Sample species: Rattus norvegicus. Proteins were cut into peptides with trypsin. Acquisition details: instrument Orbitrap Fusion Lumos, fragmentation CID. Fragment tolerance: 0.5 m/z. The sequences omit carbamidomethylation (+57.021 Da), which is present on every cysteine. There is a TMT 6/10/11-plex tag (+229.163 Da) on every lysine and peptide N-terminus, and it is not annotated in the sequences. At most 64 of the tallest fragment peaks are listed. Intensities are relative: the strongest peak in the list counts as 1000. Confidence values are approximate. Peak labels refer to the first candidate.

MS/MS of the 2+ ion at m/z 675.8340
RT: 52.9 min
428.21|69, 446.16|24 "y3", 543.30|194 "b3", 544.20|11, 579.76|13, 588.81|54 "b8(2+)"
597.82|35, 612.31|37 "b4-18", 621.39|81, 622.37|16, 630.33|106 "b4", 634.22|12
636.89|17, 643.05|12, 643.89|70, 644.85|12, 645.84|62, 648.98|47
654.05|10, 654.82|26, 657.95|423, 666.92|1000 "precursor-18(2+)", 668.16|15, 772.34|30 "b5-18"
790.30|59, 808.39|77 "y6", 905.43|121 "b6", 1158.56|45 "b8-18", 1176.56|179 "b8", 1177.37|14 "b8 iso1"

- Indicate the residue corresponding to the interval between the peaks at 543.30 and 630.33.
  Between the peaks lies a gap of 87.03, matching serine (S), for which the residue mass is 87.03.

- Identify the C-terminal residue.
  R = arginine.

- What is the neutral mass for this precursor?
  The neutral mass is 1349.653 Da, from (m/z − 1.00728) × 2.

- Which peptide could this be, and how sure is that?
  VVDSCDRDR, probability 0.99

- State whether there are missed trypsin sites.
  1, located after R7.

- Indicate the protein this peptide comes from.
  ADP-ribosylation factor-like protein 1 (Arl1, P61212), residues 91 to 99.

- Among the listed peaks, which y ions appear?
  y3 and y6.

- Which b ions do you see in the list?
  b3, b4, b6 and b8.